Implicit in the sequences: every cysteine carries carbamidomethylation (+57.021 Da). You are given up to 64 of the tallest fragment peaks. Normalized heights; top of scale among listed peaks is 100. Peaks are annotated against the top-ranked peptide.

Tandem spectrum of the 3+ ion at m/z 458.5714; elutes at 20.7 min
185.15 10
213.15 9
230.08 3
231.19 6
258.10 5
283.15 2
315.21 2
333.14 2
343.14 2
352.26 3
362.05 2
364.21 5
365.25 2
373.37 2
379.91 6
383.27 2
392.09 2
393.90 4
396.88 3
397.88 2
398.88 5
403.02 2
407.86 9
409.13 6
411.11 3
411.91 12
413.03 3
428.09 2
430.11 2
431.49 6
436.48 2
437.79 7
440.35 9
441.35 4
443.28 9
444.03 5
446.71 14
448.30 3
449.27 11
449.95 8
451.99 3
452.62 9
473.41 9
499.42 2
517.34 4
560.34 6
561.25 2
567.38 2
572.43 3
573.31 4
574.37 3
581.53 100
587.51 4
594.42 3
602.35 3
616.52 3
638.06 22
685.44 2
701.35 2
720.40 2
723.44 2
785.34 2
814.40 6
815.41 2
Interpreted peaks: 185.15 is a2, 213.15 is b2, 364.21 is y3, 407.86 is b7^2, 443.28 is y4-H2O, 452.62 is p-H2O^3, 517.34 is y9^2, 560.34 is y5, 561.25 is y5 isotope, 567.38 is b5, 581.53 is y10^2, 638.06 is y11^2, 720.40 is y6, 814.40 is b7, 815.41 is b7 isotope
Candidate peptides: {"VIKPESCVPCGK": 0.99}
Mods: only the fixed ones | Formula: C58H100N16O18S2 | Calculated mass: 1372.6843 Da | Error: +5.9 ppm | Bond coverage: 7 of 11 | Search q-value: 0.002 | Precursor neutral mass: 1372.692 Da

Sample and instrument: Sample conditions: run type: standard; material: synthetic tryptic peptide pool. Mass spectrometer: Orbitrap Fusion ETD. Fragmentation method: CID. MS2 resolution: low (0.5 m/z tolerance). The peptides are synthetic standards.